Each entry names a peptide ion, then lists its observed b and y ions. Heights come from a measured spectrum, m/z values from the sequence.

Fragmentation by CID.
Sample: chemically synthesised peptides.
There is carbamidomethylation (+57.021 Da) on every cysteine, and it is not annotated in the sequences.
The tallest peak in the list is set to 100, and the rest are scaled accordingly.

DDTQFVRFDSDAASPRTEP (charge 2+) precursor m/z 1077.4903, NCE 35
332.1089	1	b3
346.1609	1	y3
460.1674	1	b4
502.2620	1	y4
515.7437	1	y10++
562.7540	1	b9++
599.3148	4	y5
607.2358	1	b5
686.3468	3	y6
706.3043	1	b6
724.8419	1	y13++
757.3839	2	y7
774.3761	1	y14++
778.3366	1	b14++
826.8630	1	b15++
828.4210	47	y8
847.9103	1	y15++
862.4053	5	b7
904.9136	13	b16++
911.9396	1	y16++
943.4479	2	y9
955.4374	2	b17++
962.4634	100	y17++
1009.4738	4	b8
1019.9587	73	b18++
1019.9769	73	y18++
1030.4800	37	y10
1124.5007	29	b9
1145.5070	2	y11
1211.5327	4	b10
1292.5753	5	y12
1326.5597	37	b11
1397.5968	2	b12
1448.6764	1	y13
1468.6339	3	b13
1555.6659	3	b14
1652.7188	1	b15
1694.8132	1	y15
1808.8198	1	b16
1822.8718	1	y16
1909.8676	1	b17

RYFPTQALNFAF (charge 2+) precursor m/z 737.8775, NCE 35
237.1234	3	y2
320.1717	1	b2
384.1918	4	y3
397.2032	1	b6++
432.7218	1	b7++
467.2401	16	b3
489.2638	2	b8++
498.2347	4	y4
546.2853	6	b9++
564.2929	2	b4
611.3188	11	y5
619.8195	73	b10++
655.3380	100	b11++
665.3406	4	b5
682.3559	10	y6
793.3992	9	b6
810.4145	3	y7
864.4363	6	b7
911.4622	1	y8
977.5203	18	b8
1008.5149	12	y9
1091.5632	11	b9
1155.5834	2	y10
1238.6317	8	b10
1309.6688	2	b11

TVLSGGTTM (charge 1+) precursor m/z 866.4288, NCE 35
251.1060	1	y2
314.2074	1	b3
352.1537	2	y3
401.2395	4	b4
409.1751	1	y4
458.2609	6	b5
466.1966	17	y5
515.2824	11	b6
553.2286	66	y6
616.3301	38	b7
666.3127	100	y7
717.3777	49	b8
765.3811	1	y8

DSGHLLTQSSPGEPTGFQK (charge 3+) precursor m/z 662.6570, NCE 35
199.0770	1	b4++
203.0663	1	b2
211.6235	1	y3++
240.1343	1	y4++
260.0877	1	b3
275.1714	2	y2
312.1610	1	b6++
339.1845	5	y6++
397.1466	1	b4
403.7058	1	y7++
422.2398	1	y3
426.7141	3	b8++
432.2165	3	y8++
470.2302	3	b9++
479.2613	2	y4
480.7429	100	y9++
510.2307	1	b5
513.7462	21	b10++
524.2589	9	y10++
562.2725	3	b11++
567.7749	5	y11++
580.3090	2	y5
590.7833	4	b12++
623.3148	7	b6
631.8042	7	y12++
655.3046	6	b13++
677.3617	33	y6
682.3281	5	y13++
703.8309	1	b14++
724.3624	3	b7
738.8701	1	y14++
754.3548	2	b15++
782.8655	1	b16++
795.4121	1	y15++
806.4043	4	y7
852.4210	5	b8
856.3997	12	b17++
863.4258	9	y8
892.4523	1	y17++
920.4290	3	b18++
935.9683	1	y18++
939.4531	5	b9
960.4785	61	y9
1026.4851	31	b10
1047.5105	3	y10
1123.5378	1	b11
1134.5426	2	y11
1180.5593	1	b12
1262.6012	1	y12
1309.6019	2	b13

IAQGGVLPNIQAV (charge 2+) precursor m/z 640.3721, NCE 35
185.1284	1	b2
189.1234	3	y2
313.1870	5	b3
317.1819	7	y3
370.2085	2	b4
427.2299	2	b5
430.2660	5	y4
526.2984	88	b6
544.3090	3	y5
639.3824	1	b7
736.4352	3	b8
754.4457	100	y7
850.4781	7	b9
853.5142	1	y8
910.5356	1	y9
963.5622	19	b10
967.5571	5	y10
1091.6207	27	b11
1095.6157	1	y11
1162.6578	6	b12
1166.6528	1	y12

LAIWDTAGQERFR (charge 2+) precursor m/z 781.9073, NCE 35
298.2125	3	b3
322.1874	8	y2
396.7092	2	y6++
432.2278	2	y7++
478.2885	16	y3
482.7516	100	y8++
484.2918	4	b4
540.2651	7	y9++
599.3188	6	b5
607.3311	2	y4
621.3173	1	b11++
633.3047	10	y10++
689.8467	6	y11++
700.3665	3	b6
725.3653	6	y12++
735.3896	2	y5
771.4036	2	b7
792.4111	4	y6
828.4250	1	b8
863.4482	3	y7
956.4836	1	b9
964.4959	18	y8
1079.5228	4	y9
1085.5262	4	b10
1241.6273	5	b11
1265.6022	2	y10
1378.6863	1	y11
1388.6957	7	b12
1449.7234	1	y12

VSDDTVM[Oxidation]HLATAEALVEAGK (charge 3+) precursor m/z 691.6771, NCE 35
204.1343	2	y2
252.1448	1	y5++
275.1714	14	y3
302.1347	6	b3
344.2054	1	y7++
404.2140	31	y4
408.7267	2	y8++
417.1616	7	b4
444.2453	5	y9++
451.1896	3	b8++
494.7691	13	y10++
503.2824	73	y5
507.7317	12	b9++
518.2093	6	b5
530.2877	6	y11++
543.2502	32	b10++
586.8297	3	y12++
593.7740	28	b11++
616.3665	74	y6
617.2777	54	b6
629.2926	35	b12++
655.3591	12	y13++
687.4036	4	y7
728.8768	11	y14++
729.3325	77	b14++
764.3131	5	b7
778.4111	16	y15++
785.8745	67	b15++
816.4462	76	y8
828.9349	20	y16++
835.4087	44	b16++
886.4484	28	y17++
887.4833	38	y9
899.9300	19	b17++
901.3720	8	b8
935.4485	61	b18++
943.9619	100	y18++
963.9593	13	b19++
987.4778	50	y19++
988.5309	64	y10
1014.4561	5	b9
1059.5681	10	y11
1085.4932	18	b10
1172.6521	2	y12
1186.5409	5	b11
1257.5780	3	b12
1386.6206	1	b13
1457.6577	1	b14
1570.7417	1	b15

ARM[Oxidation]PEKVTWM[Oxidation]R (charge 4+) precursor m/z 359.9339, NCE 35
161.5808	1	y2++
175.1190	9	y1
188.0941	43	b3++
228.1455	31	b2
236.6205	1	b4++
254.6205	10	y3++
301.1418	35	b5++
305.1443	8	y4++
310.5006	14	b8+++
322.1544	100	y2
322.5006	100	y7+++
354.6785	4	y5++
354.8515	4	y8+++
365.1892	2	b6++
372.5271	45	b9+++
375.1809	24	b3
403.8633	13	y9+++
414.7234	25	b7++
418.7260	36	y6++
421.5388	5	b10+++
465.2473	37	b8++
472.2337	1	b4
483.2473	8	y7++
508.2337	21	y3
531.7737	64	y8++
558.2869	7	b9++
601.2762	4	b5
605.2914	1	y9++
609.2814	2	y4
631.8046	1	b10++
708.3497	1	y5
729.3712	1	b6
828.4396	1	b7
836.4447	1	y6

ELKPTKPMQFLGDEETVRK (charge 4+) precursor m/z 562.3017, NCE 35
186.1181	1	b3++
211.4624	1	y5+++
233.1463	1	b6+++
234.6445	1	b4++
243.1339	1	b2
252.1686	7	y4++
265.4972	1	b7+++
285.1683	1	b5++
292.8189	1	y7+++
303.2139	2	y2
309.1774	1	b8+++
316.6899	7	y5++
349.2158	1	b6++
349.5208	1	y9+++
381.2112	33	y6++
398.5435	1	y10+++
402.2823	6	y3
438.5811	1	b11+++
438.7247	1	y7++
441.2297	1	y11+++
457.5882	1	b12+++
463.2624	1	b8++
467.2354	3	y8++
468.2816	1	b4
495.9305	1	b13+++
503.3300	14	y4
517.2608	35	y13+++
523.7775	3	y9++
527.2917	1	b9++
559.9592	1	y14+++
569.3293	1	b5
593.6417	2	y15+++
597.3117	9	y10++
600.8259	1	b10++
615.6415	2	b16+++
625.9926	100	y16+++
632.3726	6	y5
648.6643	3	b17+++
657.3679	1	b11++
661.3409	7	y11++
668.6909	6	y17+++
697.4243	1	b6
700.6980	4	b18+++
726.8612	3	y12++
743.3922	9	b13++
761.4152	2	y6
775.3876	17	y13++
794.4771	1	b7
807.9135	1	b14++
839.4351	2	y14++
872.4348	2	b15++
876.4421	1	y7
889.9589	1	y15++
922.9586	1	b16++
925.5176	1	b8
933.4636	2	y8
972.4928	1	b17++
1002.5328	1	y17++
1046.5476	1	y9
1050.5433	1	b18++
1053.5762	1	b9
1059.0748	1	y18++
1193.6161	1	y10
1200.6445	1	b10
1321.6747	1	y11
1452.7151	1	y12

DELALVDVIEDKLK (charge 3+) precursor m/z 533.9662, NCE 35
194.6496	1	y3++
245.0768	20	b2
252.1630	1	y4++
260.1969	1	y2
358.1609	5	b3
373.2263	1	y6++
388.2918	2	y3
422.7606	6	y7++
429.1980	5	b4
480.2740	5	y8++
503.3188	3	y4
529.8082	1	y9++
542.2820	1	b5
586.3503	29	y10++
621.8688	71	y11++
632.3614	3	y5
641.3505	1	b6
670.8508	1	b12++
678.4109	100	y12++
727.3929	1	b13++
742.9321	6	y13++
745.4454	3	y6
756.3774	1	b7
844.5139	1	y7
855.4458	1	b8
959.5408	2	y8
968.5299	1	b9
1058.6093	1	y9
1097.5725	1	b10
1171.6932	1	y10
1212.5994	1	b11
1242.7303	1	y11
1340.6943	1	b12